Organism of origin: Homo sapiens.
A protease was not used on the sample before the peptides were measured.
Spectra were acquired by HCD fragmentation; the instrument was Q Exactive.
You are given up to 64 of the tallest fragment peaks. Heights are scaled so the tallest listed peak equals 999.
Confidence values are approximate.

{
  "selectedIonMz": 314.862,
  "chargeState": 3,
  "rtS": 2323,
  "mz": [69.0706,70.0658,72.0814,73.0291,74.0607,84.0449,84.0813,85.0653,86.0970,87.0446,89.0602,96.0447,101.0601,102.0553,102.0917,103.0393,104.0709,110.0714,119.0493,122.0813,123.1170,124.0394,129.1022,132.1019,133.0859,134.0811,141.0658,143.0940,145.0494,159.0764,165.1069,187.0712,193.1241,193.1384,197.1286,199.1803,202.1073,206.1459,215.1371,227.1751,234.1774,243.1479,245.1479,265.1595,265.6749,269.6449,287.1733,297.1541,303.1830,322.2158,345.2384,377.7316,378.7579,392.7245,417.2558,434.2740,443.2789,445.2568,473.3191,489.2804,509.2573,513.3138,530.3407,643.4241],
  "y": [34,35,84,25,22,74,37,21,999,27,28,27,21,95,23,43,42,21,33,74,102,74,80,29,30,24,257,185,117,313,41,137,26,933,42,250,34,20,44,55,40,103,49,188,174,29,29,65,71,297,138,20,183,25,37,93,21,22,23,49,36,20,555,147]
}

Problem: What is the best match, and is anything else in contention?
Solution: GEIIGKRGI - confident, 99%

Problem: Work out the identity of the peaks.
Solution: 84.0449 is immonium E-H2O; 84.0813 is immonium K-NH3; 86.0970 is immonium L/I; 102.0553 is immonium E; 132.1019 is y1; 159.0764 is a2; 187.0712 is b2; 199.1803 is internal-II-CO; 227.1751 is internal-II; 265.6749 is y5^2; 322.2158 is y6^2; 377.7316 is b7^2; 378.7579 is y7^2; 434.2740 is y8-H2O^2; 443.2789 is y8^2; 473.3191 is y4; 513.3138 is y5-NH3; 530.3407 is y5; 643.4241 is y6

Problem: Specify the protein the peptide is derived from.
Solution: ATP synthase F(0) complex subunit g, mitochondrial (ATP5MG, O75964), residues 90 to 98.

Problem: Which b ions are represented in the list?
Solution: b2 and b7.